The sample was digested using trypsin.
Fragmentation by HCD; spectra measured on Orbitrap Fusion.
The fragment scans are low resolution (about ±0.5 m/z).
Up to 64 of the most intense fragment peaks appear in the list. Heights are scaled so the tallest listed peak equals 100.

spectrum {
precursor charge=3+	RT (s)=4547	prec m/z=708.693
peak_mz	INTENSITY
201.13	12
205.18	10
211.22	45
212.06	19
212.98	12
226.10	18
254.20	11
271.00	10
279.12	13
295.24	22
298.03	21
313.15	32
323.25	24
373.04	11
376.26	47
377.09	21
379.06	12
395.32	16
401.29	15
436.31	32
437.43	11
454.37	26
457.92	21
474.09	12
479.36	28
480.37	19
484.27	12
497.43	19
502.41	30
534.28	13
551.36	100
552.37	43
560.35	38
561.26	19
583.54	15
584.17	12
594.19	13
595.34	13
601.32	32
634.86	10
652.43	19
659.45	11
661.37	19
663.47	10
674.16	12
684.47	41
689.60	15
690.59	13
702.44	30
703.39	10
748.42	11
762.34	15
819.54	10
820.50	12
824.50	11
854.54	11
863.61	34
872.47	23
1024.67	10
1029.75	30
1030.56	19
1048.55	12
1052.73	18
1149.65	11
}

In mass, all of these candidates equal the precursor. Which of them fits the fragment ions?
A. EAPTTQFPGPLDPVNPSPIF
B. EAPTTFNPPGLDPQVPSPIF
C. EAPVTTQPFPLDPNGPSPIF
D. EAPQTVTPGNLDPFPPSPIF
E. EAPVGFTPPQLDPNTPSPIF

Choose E, EAPVGFTPPQLDPNTPSPIF.

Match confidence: very high
Labelled peaks: b2 (201.13); y2 (279.12); y3 (376.26); b5-18 (436.31); b5-18 isotope (437.43); b5 (454.37); y5 (560.35); y5 isotope (561.26); b6 (601.32); y6 (661.37); b7 (702.44); b7 isotope (703.39); y8 (872.47); b10 (1024.67)